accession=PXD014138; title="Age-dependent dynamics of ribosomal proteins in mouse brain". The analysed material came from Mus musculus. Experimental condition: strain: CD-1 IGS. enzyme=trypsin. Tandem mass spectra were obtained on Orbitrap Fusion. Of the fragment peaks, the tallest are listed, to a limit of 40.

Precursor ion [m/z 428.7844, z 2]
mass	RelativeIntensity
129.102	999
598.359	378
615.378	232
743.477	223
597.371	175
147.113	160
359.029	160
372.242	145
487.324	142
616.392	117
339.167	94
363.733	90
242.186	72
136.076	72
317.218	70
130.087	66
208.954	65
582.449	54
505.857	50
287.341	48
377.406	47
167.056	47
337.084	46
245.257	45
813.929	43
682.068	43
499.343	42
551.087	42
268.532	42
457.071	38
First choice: IKQGLGLK
Match probability: 99%
PTMs: none; Cleavages seen: 6 of 7; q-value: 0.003; Neutral mass: 855.554 Da
What each peak is: y1-H2O (129.102) | y1-NH3 (130.087) | y1 (147.113) | b2 (242.186) | y3 (317.218) | y7-NH3++ (363.733) | y7++ (372.242) | y5 (487.324) | b6 (597.371) | y6-NH3 (598.359) | y6 (615.378) | y7 (743.477)